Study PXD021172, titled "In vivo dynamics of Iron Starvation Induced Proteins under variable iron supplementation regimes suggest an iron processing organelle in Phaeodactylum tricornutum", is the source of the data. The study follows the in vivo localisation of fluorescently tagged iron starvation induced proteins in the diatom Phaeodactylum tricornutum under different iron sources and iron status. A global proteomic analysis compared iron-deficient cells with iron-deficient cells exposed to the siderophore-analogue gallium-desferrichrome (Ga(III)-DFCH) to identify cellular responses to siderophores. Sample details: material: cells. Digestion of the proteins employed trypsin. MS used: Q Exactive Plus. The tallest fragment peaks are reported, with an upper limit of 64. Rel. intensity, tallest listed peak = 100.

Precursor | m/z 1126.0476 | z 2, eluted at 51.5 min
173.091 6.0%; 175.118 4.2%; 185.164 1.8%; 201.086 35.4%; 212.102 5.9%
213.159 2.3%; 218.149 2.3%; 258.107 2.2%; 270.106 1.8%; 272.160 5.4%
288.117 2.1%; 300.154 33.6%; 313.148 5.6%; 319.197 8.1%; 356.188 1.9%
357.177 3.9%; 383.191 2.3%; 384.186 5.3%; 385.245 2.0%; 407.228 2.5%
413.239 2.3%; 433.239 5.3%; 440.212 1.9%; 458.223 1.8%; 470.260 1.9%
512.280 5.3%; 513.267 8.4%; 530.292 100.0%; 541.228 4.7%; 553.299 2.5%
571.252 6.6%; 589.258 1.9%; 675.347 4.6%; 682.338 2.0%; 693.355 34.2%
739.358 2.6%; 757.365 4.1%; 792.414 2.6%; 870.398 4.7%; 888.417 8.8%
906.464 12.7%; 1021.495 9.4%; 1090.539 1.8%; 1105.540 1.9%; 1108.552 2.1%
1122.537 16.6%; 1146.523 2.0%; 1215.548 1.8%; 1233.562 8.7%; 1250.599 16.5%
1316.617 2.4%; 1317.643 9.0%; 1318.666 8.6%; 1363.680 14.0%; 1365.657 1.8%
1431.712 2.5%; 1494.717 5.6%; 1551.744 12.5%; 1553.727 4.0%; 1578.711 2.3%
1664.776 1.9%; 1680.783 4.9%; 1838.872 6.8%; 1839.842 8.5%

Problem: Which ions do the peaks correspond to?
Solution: 218.149 -> y2 +AK, 319.197 -> y3 +T, 433.239 -> y4 +N, 530.292 -> y5 +P, 693.355 -> y6 +Y, 792.414 -> y7 +V, 906.464 -> y8 +N, 1021.495 -> y9 +D, 1122.537 -> y10 +T, 1250.599 -> y11 +Q, 1363.680 -> y12 +I, 682.338 -> y12^2+, 1494.717 -> y13 +M, 1551.744 -> y14 +G, 1680.783 -> y15 +E, 1090.539 -> y20^2+, 201.086 -> b2 +AE, 300.154 -> b3 +V, 413.239 -> b4 +L, 470.260 -> b5 +G, 757.365 -> b8 +TEG, 888.417 -> b9 +M, 512.280 -> y5-H2O, 513.267 -> y5-NH3, 675.347 -> y6-H2O, 1233.562 -> y11-NH3, 553.299 -> b6-H2O, 739.358 -> b8-H2O, 870.398 -> b9-H2O, 173.091 -> a2, 272.160 -> a3, 385.245 -> a4, 185.164 -> internal VL-CO, 212.102 -> internal PN, 213.159 -> internal VL, 270.106 -> internal GTE-H2O, 288.117 -> internal GTE, 313.148 -> internal PNT, 384.186 -> internal PNTA, 458.223 -> internal IQTD

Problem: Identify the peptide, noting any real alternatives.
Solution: AEVLGTEGMIQTDNVYPNTAK
P(correct): 99%

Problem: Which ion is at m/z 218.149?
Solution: The peak at m/z 218.149 comes from y2, that is, the last 2 residues (AK), charge 1+.

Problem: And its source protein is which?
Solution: Myo-inositol 2-dehydrogenase putative (PHATR_3639, B5Y3B2), residues 253 to 273.

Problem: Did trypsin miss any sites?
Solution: None.